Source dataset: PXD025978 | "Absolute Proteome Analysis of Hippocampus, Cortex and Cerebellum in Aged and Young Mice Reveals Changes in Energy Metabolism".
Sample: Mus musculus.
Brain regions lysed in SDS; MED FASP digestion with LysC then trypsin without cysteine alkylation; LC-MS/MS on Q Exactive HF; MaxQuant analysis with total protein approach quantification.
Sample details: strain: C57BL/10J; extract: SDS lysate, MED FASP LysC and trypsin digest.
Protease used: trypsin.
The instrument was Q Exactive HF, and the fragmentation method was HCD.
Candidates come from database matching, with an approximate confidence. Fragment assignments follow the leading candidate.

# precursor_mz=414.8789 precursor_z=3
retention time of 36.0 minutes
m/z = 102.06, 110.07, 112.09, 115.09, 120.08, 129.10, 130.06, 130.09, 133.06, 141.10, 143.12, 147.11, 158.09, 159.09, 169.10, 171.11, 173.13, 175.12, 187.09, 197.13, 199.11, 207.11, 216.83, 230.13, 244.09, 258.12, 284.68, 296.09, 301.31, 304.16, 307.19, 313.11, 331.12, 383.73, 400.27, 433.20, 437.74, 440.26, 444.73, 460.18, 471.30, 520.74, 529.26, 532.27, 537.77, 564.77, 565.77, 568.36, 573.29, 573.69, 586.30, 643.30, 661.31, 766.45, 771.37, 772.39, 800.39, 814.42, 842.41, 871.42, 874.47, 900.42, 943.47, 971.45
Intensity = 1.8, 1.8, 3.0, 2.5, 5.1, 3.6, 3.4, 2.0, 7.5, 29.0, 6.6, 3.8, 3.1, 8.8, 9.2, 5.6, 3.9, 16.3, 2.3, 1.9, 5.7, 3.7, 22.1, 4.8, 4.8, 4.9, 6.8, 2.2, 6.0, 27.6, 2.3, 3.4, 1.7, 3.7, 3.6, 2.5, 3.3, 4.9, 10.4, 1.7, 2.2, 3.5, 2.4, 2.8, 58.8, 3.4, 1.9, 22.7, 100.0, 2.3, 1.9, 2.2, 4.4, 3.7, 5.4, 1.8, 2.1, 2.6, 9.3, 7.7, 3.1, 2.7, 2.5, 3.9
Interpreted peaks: {"175.12": "y1 +R", "304.16": "y2 +E", "433.20": "y3 +E", "532.27": "y4 +V", "661.31": "y5 +E", "444.73": "y7^2+ +AR", "537.77": "y8^2+ +W", "573.29": "y9^2+ +A", "169.10": "b2 +PA", "158.09": "y1-17", "258.12": "y4-17^2+", "643.30": "y5-18", "800.39": "y6-17", "871.42": "y7-17", "529.26": "y8-17^2+", "564.77": "y9-17^2+", "141.10": "a2", "102.06": "E immonium", "112.09": "R-17 immonium", "159.09": "W immonium"}
Rank 1: PAWAREVEER [very high, 99%]
Formula: C54H83N17O17
Error: -0.3 ppm
Share of listed intensity explained: 60%
Bond coverage: 8 of 9
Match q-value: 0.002
Taxon: Mus musculus
Neutral mass: 1241.615 Da